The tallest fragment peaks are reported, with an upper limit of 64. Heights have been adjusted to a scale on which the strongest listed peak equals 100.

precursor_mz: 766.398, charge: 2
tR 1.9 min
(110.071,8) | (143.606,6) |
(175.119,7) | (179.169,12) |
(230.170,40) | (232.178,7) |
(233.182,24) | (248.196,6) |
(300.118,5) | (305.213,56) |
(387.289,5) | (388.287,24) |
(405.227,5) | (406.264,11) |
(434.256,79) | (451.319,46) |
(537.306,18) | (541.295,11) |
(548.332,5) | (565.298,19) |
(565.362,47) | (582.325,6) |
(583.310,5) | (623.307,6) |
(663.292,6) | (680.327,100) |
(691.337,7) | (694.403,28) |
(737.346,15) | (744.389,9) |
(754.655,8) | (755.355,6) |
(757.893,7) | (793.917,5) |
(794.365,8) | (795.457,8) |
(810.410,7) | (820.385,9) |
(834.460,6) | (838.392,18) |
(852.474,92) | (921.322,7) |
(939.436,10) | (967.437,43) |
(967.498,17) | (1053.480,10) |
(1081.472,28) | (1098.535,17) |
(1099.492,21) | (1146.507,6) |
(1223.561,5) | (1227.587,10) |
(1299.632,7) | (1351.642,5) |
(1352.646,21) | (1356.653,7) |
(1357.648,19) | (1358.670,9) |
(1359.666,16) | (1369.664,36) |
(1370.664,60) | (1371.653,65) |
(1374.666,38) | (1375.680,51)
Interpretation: [TMTpro]-EMDGTENK[TMTpro]
Probability correct: 99%
Close rivals: none
Formula: C51[13C]14H108N12[15N]4O23S
Calculated mass: 1530.7845 Da
Precursor neutral mass: 1530.781 Da
Peptide ends: one end was not made by the enzyme
Ions assigned:
(110.071,8) none | (143.606,6) none |
(175.119,7) none | (179.169,12) none |
(230.170,40) none | (232.178,7) none |
(233.182,24) none | (248.196,6) none |
(300.118,5) none | (305.213,56) intact tag |
(387.289,5) none | (388.287,24) none |
(405.227,5) none | (406.264,11) a1+ |
(434.256,79) b1+ | (451.319,46) y1+ |
(537.306,18) a2+ | (541.295,11) none |
(548.332,5) y2-NH3+ | (565.298,19) b2+ |
(565.362,47) y2+ | (582.325,6) none |
(583.310,5) none | (623.307,6) none |
(663.292,6) none | (680.327,100) b3+ |
(691.337,7) none | (694.403,28) y3+ |
(737.346,15) b4+ | (744.389,9) none |
(754.655,8) none | (755.355,6) none |
(757.893,7) prec-NH3++ | (793.917,5) none |
(794.365,8) none | (795.457,8) y4+ |
(810.410,7) none | (820.385,9) b5-H2O+ |
(834.460,6) y5-H2O+ | (838.392,18) b5+ |
(852.474,92) y5+ | (921.322,7) none |
(939.436,10) a6+ | (967.437,43) b6+ |
(967.498,17) y6+ | (1053.480,10) a7+ |
(1081.472,28) b7+ | (1098.535,17) y7+ |
(1099.492,21) none | (1146.507,6) none |
(1223.561,5) none | (1227.587,10) none |
(1299.632,7) none | (1351.642,5) none |
(1352.646,21) none | (1356.653,7) none |
(1357.648,19) none | (1358.670,9) none |
(1359.666,16) none | (1369.664,36) none |
(1370.664,60) none | (1371.653,65) none |
(1374.666,38) none | (1375.680,51) none

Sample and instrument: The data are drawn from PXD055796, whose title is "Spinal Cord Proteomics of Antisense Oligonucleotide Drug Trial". The sample originates from Homo sapiens. Recorded for this sample: run type: fraction series; material: spinal cord tissue; extract: high-pH reversed-phase peptide fraction; fraction: 43. The proteins were cleaved with trypsin. Recorded with HCD fragmentation (instrument: Orbitrap Astral).